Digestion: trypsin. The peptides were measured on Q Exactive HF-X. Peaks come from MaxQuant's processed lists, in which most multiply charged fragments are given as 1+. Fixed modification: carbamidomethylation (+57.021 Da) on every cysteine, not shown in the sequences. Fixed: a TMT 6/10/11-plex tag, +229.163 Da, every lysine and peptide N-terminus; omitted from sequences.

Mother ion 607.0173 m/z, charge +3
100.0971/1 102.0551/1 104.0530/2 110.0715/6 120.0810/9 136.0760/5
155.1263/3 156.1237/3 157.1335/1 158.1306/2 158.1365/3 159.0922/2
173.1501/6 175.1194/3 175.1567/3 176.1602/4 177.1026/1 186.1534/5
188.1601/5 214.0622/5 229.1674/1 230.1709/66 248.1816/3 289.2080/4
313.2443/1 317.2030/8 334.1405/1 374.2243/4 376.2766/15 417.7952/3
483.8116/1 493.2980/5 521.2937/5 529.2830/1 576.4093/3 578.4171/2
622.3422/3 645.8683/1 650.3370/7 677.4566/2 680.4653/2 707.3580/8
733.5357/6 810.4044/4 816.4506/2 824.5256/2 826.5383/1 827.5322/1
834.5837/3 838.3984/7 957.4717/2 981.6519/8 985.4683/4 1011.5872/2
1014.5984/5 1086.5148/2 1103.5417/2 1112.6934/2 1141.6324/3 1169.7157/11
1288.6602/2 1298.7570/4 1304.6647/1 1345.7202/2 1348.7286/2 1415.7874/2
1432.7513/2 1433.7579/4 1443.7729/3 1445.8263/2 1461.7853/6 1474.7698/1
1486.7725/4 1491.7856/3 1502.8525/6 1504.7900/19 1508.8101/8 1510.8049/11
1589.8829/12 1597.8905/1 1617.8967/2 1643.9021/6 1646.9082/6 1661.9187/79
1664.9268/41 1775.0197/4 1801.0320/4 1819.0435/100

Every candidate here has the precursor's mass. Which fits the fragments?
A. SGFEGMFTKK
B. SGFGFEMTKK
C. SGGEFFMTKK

The answer is A. b and y ions matched to peaks: 19 for A, 13 for B and 13 for C.

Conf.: 0.99
Assignments:
- 102.0551: Imm-E
- 104.0530: Imm-M
- 120.0810: Imm-F
- 230.1709: tag ion
- 289.2080: a1
- 317.2030: b1
- 334.1405: int(GFE)
- 374.2243: b2
- 376.2766: y1
- 417.7952: y3^2
- 493.2980: a3
- 521.2937: b3
- 622.3422: a4
- 650.3370: b4
- 707.3580: b5
- 733.5357: y2
- 810.4044: a6
- 834.5837: y3
- 838.3984: b6
- 957.4717: a7
- 981.6519: y4
- 985.4683: b7
- 1086.5148: b8
- 1112.6934: y5
- 1169.7157: y6
- 1298.7570: y7
- 1415.7874: a9
- 1443.7729: b9
- 1445.8263: y8
- 1502.8525: y9
- 1819.0435: parent